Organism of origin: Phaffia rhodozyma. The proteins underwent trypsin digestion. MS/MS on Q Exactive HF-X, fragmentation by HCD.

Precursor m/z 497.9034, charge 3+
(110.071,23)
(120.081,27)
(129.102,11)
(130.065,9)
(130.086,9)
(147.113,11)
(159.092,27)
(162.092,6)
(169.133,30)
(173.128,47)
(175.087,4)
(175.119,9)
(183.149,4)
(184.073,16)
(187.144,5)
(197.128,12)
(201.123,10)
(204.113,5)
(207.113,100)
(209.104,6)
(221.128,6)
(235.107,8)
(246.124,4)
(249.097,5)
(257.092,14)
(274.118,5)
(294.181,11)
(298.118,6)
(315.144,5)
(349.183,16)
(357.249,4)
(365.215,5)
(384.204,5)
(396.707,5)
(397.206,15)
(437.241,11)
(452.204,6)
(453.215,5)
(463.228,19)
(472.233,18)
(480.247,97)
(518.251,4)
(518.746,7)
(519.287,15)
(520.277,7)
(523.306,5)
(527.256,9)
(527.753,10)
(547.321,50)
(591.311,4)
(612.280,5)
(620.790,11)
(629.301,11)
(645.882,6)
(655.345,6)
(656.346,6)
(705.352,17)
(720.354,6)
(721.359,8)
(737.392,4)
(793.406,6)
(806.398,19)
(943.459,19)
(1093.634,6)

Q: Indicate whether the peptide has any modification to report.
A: No modifications to list.

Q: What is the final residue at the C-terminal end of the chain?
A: R = arginine.

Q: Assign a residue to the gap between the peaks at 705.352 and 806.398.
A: The step is 101.046; threonine (T) has residue mass 101.048 and matches it.

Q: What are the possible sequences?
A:
* SFWQHTGEGISSR | 99%

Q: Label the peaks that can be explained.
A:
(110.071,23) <imm. H>
(120.081,27) <imm. F>
(129.102,11) <unassigned>
(130.065,9) <unassigned>
(130.086,9) <unassigned>
(147.113,11) <unassigned>
(159.092,27) <imm. W>
(162.092,6) <unassigned>
(169.133,30) <unassigned>
(173.128,47) <int(IS-CO)>
(175.087,4) <unassigned>
(175.119,9) <y1>
(183.149,4) <unassigned>
(184.073,16) <unassigned>
(187.144,5) <unassigned>
(197.128,12) <unassigned>
(201.123,10) <int(IS)>
(204.113,5) <unassigned>
(207.113,100) <a2>
(209.104,6) <unassigned>
(221.128,6) <unassigned>
(235.107,8) <b2>
(246.124,4) <unassigned>
(249.097,5) <unassigned>
(257.092,14) <unassigned>
(274.118,5) <unassigned>
(294.181,11) <unassigned>
(298.118,6) <unassigned>
(315.144,5) <int(WQ)>
(349.183,16) <y3>
(357.249,4) <unassigned>
(365.215,5) <unassigned>
(384.204,5) <unassigned>
(396.707,5) <unassigned>
(397.206,15) <unassigned>
(437.241,11) <unassigned>
(452.204,6) <int(WQH)>
(453.215,5) <unassigned>
(463.228,19) <y9-H2O^2>
(472.233,18) <y9^2>
(480.247,97) <unassigned>
(518.251,4) <unassigned>
(518.746,7) <unassigned>
(519.287,15) <y5>
(520.277,7) <unassigned>
(523.306,5) <unassigned>
(527.256,9) <y10-H2O^2>
(527.753,10) <y10-NH3^2>
(547.321,50) <unassigned>
(591.311,4) <unassigned>
(612.280,5) <unassigned>
(620.790,11) <y11-NH3^2>
(629.301,11) <y11^2>
(645.882,6) <unassigned>
(655.345,6) <unassigned>
(656.346,6) <unassigned>
(705.352,17) <y7>
(720.354,6) <unassigned>
(721.359,8) <unassigned>
(737.392,4) <unassigned>
(793.406,6) <unassigned>
(806.398,19) <y8>
(943.459,19) <y9>
(1093.634,6) <unassigned>